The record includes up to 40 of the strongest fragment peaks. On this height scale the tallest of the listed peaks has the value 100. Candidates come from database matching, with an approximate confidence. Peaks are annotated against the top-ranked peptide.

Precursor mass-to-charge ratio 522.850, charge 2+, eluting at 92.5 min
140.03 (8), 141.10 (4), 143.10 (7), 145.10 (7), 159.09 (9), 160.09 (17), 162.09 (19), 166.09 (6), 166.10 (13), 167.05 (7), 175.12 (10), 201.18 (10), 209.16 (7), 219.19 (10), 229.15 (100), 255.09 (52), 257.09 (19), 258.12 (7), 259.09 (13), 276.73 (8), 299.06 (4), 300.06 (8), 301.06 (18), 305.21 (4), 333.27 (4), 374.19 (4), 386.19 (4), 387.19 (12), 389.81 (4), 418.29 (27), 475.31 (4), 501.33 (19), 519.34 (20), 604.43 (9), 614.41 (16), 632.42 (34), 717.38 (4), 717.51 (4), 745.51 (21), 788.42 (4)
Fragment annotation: 229.15 -> y2 +PL; 418.29 -> b1 +(itraq8)-L; 519.34 -> b2 +T; 632.42 -> b3 +L; 745.51 -> b4 +L; 501.33 -> b2-H2O; 614.41 -> b3-H2O; 604.43 -> a3; 305.21 -> intact tag
Candidate sequences: {"(itraq8)-LTLLAPL": "95%"}
Modifications: an iTRAQ 8-plex tag on the N-terminus | Calculated mass: 1043.6897 Da | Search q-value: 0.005 | Precursor neutral mass: 1043.685 Da | Termini: one end was not made by the enzyme

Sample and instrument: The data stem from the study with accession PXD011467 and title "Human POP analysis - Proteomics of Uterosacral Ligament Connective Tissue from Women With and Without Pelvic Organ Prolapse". This one is from Homo sapiens. Conditions of this sample: material: uterosacral ligament connective tissue. The sample was digested using trypsin. Data were collected on Q Exactive.